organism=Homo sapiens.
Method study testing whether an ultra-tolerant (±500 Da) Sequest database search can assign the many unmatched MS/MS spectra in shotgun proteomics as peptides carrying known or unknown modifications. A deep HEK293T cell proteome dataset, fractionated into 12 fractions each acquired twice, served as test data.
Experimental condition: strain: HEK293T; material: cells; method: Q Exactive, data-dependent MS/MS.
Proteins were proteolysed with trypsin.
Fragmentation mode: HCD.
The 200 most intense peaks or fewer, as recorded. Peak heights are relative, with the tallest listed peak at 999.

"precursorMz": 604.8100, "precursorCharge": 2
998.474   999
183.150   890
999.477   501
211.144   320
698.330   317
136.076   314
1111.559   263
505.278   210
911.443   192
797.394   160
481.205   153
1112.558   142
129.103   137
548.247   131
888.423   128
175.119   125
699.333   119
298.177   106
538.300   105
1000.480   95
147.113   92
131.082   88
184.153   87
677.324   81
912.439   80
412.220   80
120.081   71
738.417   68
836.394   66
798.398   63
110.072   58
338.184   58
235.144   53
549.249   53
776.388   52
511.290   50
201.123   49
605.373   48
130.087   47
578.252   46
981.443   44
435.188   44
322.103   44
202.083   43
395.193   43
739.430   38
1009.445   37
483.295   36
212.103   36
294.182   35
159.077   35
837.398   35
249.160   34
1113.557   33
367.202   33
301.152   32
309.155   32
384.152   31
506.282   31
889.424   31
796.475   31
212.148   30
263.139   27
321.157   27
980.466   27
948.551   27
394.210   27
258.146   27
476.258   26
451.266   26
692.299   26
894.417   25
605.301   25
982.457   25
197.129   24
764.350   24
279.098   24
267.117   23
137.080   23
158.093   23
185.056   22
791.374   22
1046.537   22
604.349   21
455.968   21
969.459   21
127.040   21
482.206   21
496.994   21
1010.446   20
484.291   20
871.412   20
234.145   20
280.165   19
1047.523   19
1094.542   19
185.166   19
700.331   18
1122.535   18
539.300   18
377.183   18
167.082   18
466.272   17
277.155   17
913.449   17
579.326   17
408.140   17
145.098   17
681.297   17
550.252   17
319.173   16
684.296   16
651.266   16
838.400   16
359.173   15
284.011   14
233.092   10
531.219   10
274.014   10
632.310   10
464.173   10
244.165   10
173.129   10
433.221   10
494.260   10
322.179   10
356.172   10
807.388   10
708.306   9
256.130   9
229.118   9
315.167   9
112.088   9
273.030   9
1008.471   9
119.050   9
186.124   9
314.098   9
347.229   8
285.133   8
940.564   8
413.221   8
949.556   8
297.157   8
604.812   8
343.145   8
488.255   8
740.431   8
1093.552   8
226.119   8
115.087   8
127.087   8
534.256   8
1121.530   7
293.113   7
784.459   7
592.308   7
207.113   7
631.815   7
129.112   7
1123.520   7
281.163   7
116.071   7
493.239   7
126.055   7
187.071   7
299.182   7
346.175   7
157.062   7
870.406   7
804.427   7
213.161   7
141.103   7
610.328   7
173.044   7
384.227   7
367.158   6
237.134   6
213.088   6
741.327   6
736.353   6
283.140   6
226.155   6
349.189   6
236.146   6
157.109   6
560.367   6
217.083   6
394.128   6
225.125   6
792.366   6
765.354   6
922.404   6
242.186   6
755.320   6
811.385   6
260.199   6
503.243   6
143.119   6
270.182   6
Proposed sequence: PLSNVC(cam)SLYR (confidence 99%)
Modifications: carbamidomethylation on C6
Molecular formula: C52H85N15O16S
Mass error: +2.9 ppm
Residues whose order the peaks leave open: none
Ion assignments: 175.119 is y1; 338.184 is y2; 451.266 is y3; 538.300 is y4; 698.330 is y5; 797.394 is y6; 911.443 is y7; 998.474 is y8; 1111.559 is y9; 211.144 is b2; 298.177 is b3; 412.220 is b4; 511.290 is b5; 157.109 is y1-H2O; 158.093 is y1-NH3; 321.157 is y2-NH3; 681.297 is y5-NH3; 894.417 is y7-NH3; 980.466 is y8-H2O; 981.443 is y8-NH3; 1093.552 is y9-H2O; 1094.542 is y9-NH3; 280.165 is b3-H2O; 394.210 is b4-H2O; 395.193 is b4-NH3; 494.260 is b5-NH3; 741.327 is b7-NH3; 183.150 is a2; 270.182 is a3; 384.227 is a4; 483.295 is a5; 604.812 is precursor^2; 173.129 is internal LS-CO; 201.123 is internal LS; 202.083 is internal SN; 249.160 is internal LY-CO; 277.155 is internal LY; 283.140 is internal SNV-H2O; 297.157 is internal LSN-H2O; 301.152 is internal SNV; 315.167 is internal LSN; 112.088 is immonium R-NH3; 136.076 is immonium Y; 137.080 is immonium Y M+1; 184.153 is a2 M+1; 212.148 is b2 M+1; 299.182 is b3 M+1; 413.221 is b4 M+1; 539.300 is y4 M+1; 699.333 is y5 M+1; 700.331 is y5 M+2; 798.398 is y6 M+1; 912.439 is y7 M+1; 913.449 is y7 M+2; 999.477 is y8 M+1; 1000.480 is y8 M+2; 1112.558 is y9 M+1; 1113.557 is y9 M+2